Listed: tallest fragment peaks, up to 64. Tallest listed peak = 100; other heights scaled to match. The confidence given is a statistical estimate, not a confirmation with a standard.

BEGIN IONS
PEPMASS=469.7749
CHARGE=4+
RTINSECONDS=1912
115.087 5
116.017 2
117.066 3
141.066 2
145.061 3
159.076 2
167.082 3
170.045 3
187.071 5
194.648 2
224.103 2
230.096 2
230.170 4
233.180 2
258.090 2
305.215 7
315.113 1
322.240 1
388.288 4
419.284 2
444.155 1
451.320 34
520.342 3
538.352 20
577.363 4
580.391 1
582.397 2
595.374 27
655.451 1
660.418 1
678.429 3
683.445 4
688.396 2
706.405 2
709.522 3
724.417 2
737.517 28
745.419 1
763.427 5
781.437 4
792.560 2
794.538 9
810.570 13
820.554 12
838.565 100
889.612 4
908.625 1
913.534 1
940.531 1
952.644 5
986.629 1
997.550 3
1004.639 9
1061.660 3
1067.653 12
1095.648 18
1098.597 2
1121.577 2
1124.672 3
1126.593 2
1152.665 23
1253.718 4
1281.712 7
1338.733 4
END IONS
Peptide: [+304.2071]-K[+304.2071]TPC[+57.0215]GEGSK[+304.2071]
Match confidence: near certain, 99%
Monoisotopic mass: 1875.0706 Da | Precursor error: -0.0 ppm | Measured neutral mass: 1875.070 Da | Stretches of unproven order: P3-C4
Fragment ions: int(GS-28) = 117.066 | int(GS) = 145.061 | int(GE-28) = 159.076 | int(GE) = 187.071 | int(PC[+57.0215]-28) = 230.096 | int(PC[+57.0215]) = 258.090 | cleaved tag = 305.215 | int(PC[+57.0215]G) = 315.113 | int(PC[+57.0215]GE) = 444.155 | y1 = 451.320 | y2-18 = 520.342 | y2 = 538.352 | y3-18 = 577.363 | y3 = 595.374 | y4-18 = 706.405 | a1 = 709.522 | y4 = 724.417 | b1 = 737.517 | y5-18 = 763.427 | y5 = 781.437 | a2 = 810.570 | b2-18 = 820.554 | b2 = 838.565 | a4 = 1067.653 | b4 = 1095.648 | a5 = 1124.672 | b5 = 1152.665 | a6 = 1253.718 | b6 = 1281.712 | b7 = 1338.733

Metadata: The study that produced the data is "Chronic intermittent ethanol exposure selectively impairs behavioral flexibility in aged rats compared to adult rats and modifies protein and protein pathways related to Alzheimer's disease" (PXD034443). Organism: Rattus norvegicus. Conditions of this sample: material: hippocampus; time: young adult (8 weeks old at start); tmt mix: ethanol gavage and water gavage rats; fraction: 10. Proteins were subjected to digestion with trypsin. The data come from Q Exactive HF.